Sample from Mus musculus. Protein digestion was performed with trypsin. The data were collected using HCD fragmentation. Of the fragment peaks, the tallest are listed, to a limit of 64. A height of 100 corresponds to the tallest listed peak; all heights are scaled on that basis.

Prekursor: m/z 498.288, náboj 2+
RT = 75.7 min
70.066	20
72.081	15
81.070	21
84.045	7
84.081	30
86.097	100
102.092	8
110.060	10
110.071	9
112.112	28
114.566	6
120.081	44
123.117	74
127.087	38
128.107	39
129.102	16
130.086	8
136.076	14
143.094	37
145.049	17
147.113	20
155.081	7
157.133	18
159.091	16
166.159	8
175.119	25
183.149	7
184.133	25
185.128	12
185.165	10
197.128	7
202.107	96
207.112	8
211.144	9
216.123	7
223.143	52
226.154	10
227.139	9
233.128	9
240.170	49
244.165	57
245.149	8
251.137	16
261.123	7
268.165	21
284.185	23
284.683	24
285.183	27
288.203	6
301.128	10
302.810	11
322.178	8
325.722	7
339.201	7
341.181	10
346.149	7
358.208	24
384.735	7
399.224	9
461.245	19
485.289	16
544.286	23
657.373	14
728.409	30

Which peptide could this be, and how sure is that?
1. [Delta:H(2)C(2)]-QLALWNPK, 85%
2. anything else, 15%

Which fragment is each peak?
70.066 -> immonium P, 84.045 -> immonium Q-NH3, 84.081 -> immonium K-NH3, 86.097 -> immonium L/I, 127.087 -> a1, 129.102 -> y1-H2O, 130.086 -> y1-NH3, 147.113 -> y1, 155.081 -> b1, 159.091 -> immonium W, 226.154 -> y2-H2O, 227.139 -> y2-NH3, 240.170 -> a2, 244.165 -> y2, 251.137 -> b2-NH3, 268.165 -> b2, 322.178 -> b3-NH3, 339.201 -> b3, 341.181 -> y3-NH3, 358.208 -> y3, 544.286 -> y4, 657.373 -> y5, 728.409 -> y6